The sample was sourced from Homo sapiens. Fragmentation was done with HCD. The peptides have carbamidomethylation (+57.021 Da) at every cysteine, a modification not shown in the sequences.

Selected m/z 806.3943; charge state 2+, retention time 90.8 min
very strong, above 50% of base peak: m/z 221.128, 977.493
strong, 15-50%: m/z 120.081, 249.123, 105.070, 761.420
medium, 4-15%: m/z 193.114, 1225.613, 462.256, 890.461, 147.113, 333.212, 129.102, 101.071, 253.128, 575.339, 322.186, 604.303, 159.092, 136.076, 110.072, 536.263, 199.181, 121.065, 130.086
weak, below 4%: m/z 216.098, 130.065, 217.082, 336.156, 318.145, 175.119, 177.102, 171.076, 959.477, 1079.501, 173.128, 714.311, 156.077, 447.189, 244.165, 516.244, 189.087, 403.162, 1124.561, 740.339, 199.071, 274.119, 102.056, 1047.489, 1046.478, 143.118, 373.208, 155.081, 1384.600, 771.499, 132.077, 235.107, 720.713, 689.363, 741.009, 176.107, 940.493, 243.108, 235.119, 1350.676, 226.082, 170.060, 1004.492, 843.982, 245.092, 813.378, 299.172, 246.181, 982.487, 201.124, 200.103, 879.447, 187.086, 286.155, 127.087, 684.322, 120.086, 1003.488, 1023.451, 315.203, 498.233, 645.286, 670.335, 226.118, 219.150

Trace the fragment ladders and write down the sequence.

The precursor at m/z 806.3943 with charge 2+ has a neutral mass of 1610.774 Da.

Reading from the C-terminal end, the y series starts at water plus a proton (19.018):
y1 147.113: +128.095 = K
y2 246.181: +99.068 = V
y3 333.212: +87.031 = S
y4 462.256: +129.044 = E
y5 575.339: +113.083 = L/I
y6 761.420: +186.081 = W
y7 890.461: +129.041 = E
y8 977.493: +87.032 = S
y9 1124.561: +147.068 = F
y10 1225.613: +101.052 = T
From the end of the y ladder to the whole peptide (MH+): 386.17 = an unread stretch

Reading, N- to C-terminus: [gap 386.17]TFSEWLESVK (unresolved stretches are given as masses). L is written for L/I.

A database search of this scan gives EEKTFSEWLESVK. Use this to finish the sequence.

386.17: EEK, 386.180 by calculation
Calculated mass 1610.783 Da; observed 1610.774 Da.

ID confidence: 0.99
Peak identities: 102.056 -> a1 | 120.081 -> imm(F) | 129.102 -> y1-H2O | 130.086 -> y1-NH3 | 147.113 -> y1 | 159.092 -> imm(W) | 189.087 -> SE-CO internal | 199.071 -> SE-H2O internal | 217.082 -> SE internal | 221.128 -> TF-CO internal | 235.107 -> FS internal | 246.181 -> y2 | 249.123 -> TF internal | 315.203 -> y3-H2O | 318.145 -> TFS-H2O internal | 333.212 -> y3 | 336.156 -> TFS internal | 403.162 -> SEW internal | 462.256 -> y4 | 516.244 -> SEWL internal | 575.339 -> y5 | 604.303 -> y10-H2O²⁺ | 761.420 -> y6 | 890.461 -> y7 | 959.477 -> y8-H2O | 977.493 -> y8 | 1124.561 -> y9 | 1225.613 -> y10